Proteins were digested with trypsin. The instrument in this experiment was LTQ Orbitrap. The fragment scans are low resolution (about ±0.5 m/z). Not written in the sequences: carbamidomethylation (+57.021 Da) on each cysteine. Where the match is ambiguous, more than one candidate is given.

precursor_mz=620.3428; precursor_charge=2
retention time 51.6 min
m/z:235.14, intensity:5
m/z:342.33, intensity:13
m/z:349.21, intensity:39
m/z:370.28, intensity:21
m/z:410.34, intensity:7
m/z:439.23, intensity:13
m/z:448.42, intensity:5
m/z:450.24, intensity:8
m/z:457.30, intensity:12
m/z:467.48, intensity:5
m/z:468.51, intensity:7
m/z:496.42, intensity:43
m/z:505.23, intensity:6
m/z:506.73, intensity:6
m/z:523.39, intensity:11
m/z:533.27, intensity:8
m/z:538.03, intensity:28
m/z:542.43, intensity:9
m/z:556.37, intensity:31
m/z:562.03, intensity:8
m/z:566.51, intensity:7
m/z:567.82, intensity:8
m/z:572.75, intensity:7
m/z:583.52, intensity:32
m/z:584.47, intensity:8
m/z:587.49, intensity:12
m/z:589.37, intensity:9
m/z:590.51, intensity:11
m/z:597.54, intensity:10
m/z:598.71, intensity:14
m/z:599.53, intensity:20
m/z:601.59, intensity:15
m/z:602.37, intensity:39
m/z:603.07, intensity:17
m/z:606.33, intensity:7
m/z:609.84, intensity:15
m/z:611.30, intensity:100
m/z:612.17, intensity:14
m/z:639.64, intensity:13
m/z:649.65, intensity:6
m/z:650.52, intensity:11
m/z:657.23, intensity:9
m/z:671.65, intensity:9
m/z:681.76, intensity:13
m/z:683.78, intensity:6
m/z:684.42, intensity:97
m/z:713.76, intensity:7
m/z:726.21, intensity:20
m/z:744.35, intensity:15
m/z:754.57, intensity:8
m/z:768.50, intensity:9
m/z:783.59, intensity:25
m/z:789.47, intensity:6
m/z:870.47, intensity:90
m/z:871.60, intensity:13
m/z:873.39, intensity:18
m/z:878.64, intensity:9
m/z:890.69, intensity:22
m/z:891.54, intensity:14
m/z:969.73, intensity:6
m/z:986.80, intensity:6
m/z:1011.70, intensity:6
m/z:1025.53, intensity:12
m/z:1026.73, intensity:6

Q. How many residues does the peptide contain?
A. A total of 13 residues.

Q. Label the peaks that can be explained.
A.
349.21 y3 +PAR(+6.02)
496.42 y4 +F
583.52 y5 +S
684.42 y6 +T
783.59 y7 +V
870.47 y8 +S
969.73 y9 +V
542.43 y11++ +GG
370.28 b5
457.30 b6 +S
556.37 b7 +V
657.23 b8 +T
744.35 b9 +S
235.14 y2-NH3
566.51 y5-NH3
439.23 b6-H2O
873.39 b10-H2O
342.33 a5
611.30 precursor-H2O++
584.47 y5 isotope
871.60 y8 isotope

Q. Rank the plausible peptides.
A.
1) GVGGVSVTSFPAR(+6.02) - 99%

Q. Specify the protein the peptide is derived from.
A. NIF3-like protein 1 (Nif3l1, Q9EQ80), residues 187 to 199 (shared; other genes: 1).